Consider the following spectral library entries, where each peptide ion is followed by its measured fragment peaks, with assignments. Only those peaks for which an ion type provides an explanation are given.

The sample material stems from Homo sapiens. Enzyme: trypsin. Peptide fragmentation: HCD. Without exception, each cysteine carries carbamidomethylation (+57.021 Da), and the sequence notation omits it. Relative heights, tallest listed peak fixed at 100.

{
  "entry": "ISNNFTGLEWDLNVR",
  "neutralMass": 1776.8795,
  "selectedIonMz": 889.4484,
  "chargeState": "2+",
  "peaks": [[120.082, 9, "Imm-F"], [175.120, 14, "y1+"], [201.124, 7, "b2+"], [202.082, 8, "internal SN"], [221.129, 44, "internal FT-CO"], [229.094, 15, "internal NN"], [249.124, 60, "internal FT"], [274.187, 6, "y2+"], [316.128, 13, "internal EW"], [376.161, 8, "internal NNF"], [388.232, 12, "y3+"], [412.185, 6, "b4-NH3+"], [429.212, 11, "b4+"], [463.196, 12, "internal SNNF"], [501.317, 33, "y4+"], [548.284, 8, "a5+"], [559.252, 6, "b5-NH3+"], [576.280, 15, "b5+"], [616.346, 25, "y5+"], [660.306, 9, "b6-NH3+"], [717.322, 7, "b7-NH3+"], [802.423, 48, "y6+"], [824.389, 5, "y14-NH3++"], [830.403, 5, "b8-NH3+"], [880.944, 13, "p-NH3++"], [913.448, 6, "y7-H2O+"], [931.466, 58, "y7+"], [1044.550, 19, "y8+"], [1101.573, 80, "y9+"], [1202.620, 100, "y10+"], [1349.692, 28, "y11+"], [1463.731, 9, "y12+"], [1464.732, 11, "y12+ iso1"]]
}
Confidence: 99%

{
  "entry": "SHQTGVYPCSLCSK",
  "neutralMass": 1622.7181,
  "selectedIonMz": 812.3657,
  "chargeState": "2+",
  "peaks": [[129.102, 4, "y1-H2O+"], [147.112, 5, "y1+"], [197.103, 6, "a2+"], [225.098, 100, "b2+"], [234.145, 8, "y2+"], [266.124, 2, "internal HQ"], [335.145, 5, "b3-H2O+"], [353.157, 37, "b3+"], [394.176, 13, "y3+"], [436.188, 2, "b4-H2O+"], [454.204, 12, "b4+"], [493.211, 2, "b5-H2O+"], [507.260, 2, "y4+"], [511.224, 8, "b5+"], [582.296, 5, "a6+"], [592.279, 5, "b6-H2O+"], [594.291, 6, "y5+"], [610.294, 31, "b6+"], [691.313, 5, "y12-H2O++"], [745.360, 4, "a7+"], [754.325, 2, "y6+"], [755.339, 5, "b7-H2O+"], [768.846, 7, "y13++"], [773.356, 21, "b7+"], [803.362, 18, "p-H2O++"], [803.859, 24, "p-NH3++"], [851.373, 58, "y7+"], [1014.436, 39, "y8+"], [1113.493, 6, "y9+"], [1170.524, 19, "y10+"], [1271.569, 35, "y11+"], [1381.626, 5, "y12-H2O+"], [1382.610, 16, "y12-NH3+"], [1390.595, 2, "b12+"], [1399.637, 22, "y12+"]]
}
Confidence: 99%